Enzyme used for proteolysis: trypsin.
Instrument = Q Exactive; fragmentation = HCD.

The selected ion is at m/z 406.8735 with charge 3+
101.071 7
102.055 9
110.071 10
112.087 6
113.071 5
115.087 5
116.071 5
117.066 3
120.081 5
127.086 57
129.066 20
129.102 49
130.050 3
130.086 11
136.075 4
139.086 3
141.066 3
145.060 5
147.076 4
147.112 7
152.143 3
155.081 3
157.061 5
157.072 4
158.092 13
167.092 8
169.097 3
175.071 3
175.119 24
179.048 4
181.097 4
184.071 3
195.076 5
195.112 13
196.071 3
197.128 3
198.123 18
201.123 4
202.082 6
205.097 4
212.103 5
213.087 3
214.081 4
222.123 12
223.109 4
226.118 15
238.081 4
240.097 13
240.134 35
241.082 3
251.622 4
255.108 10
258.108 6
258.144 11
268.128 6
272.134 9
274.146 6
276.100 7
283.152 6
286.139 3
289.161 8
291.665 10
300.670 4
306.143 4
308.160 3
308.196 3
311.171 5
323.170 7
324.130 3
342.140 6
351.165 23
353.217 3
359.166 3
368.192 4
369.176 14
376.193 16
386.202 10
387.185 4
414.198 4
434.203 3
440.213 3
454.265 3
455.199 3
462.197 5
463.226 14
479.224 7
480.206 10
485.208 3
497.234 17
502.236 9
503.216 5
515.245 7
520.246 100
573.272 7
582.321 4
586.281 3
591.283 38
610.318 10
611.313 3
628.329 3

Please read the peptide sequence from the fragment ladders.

A precursor at m/z 406.8735 with charge 3+ means a neutral mass of 1217.599 Da.

y series | from C-terminus | start H2O + H+ (19.018):
y1 175.119: +156.101 = R
y2 289.161: +114.042 = N
y3 376.193: +87.032 = S
y4 463.226: +87.033 = S
y5 520.246: +57.020 = G
y6 591.283: +71.037 = A
Gap between the last y ion and the whole peptide (MH+): 627.32 = an unread stretch

b ladder, starting at 1.007 for a proton, read from the N-terminus:
b2 258.144: +257.137 = maybe E + K, or R + T; order not shown
b3 387.185: +129.041 = E
b4 515.245: +128.060 = Q
b5 628.329: +113.084 = L/I

So far the sequence reads [gap 257.137]EQLAGSSNR, with masses in place of the unread parts. L stands for leucine or isoleucine, which have the same mass.

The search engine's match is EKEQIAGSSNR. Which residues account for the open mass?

The gap of 257.137 is EK, calculated 257.138.
The whole peptide comes to 1217.600 Da, against 1217.599 measured.

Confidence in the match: 0.99
Fragment annotation: [(101.071, "Imm-Q"), (102.055, "a1"), (112.087, "Imm-R-NH3"), (117.066, "int(GS-CO)"), (129.066, "int(AG)"), (145.060, "int(GS)"), (147.076, "int(SS-CO)"), (157.061, "int(SS-H2O)"), (158.092, "y1-NH3"), (175.071, "int(SS)"), (175.119, "y1"), (184.071, "int(SN-H2O)"), (202.082, "int(SN)"), (223.109, "y4-H2O++"), (240.097, "int(EQ-H2O)"), (240.134, "b2-H2O"), (251.622, "y5-H2O++"), (258.108, "int(EQ)"), (258.144, "b2"), (272.134, "y2-NH3"), (289.161, "y2"), (359.166, "y3-NH3"), (368.192, "int(KEQ-H2O)"), (369.176, "b3-H2O"), (376.193, "y3"), (386.202, "int(KEQ)"), (387.185, "b3"), (463.226, "y4"), (497.234, "b4-H2O"), (502.236, "y5-H2O"), (503.216, "y5-NH3"), (515.245, "b4"), (520.246, "y5"), (573.272, "y6-H2O"), (591.283, "y6"), (610.318, "b5-H2O"), (628.329, "b5")]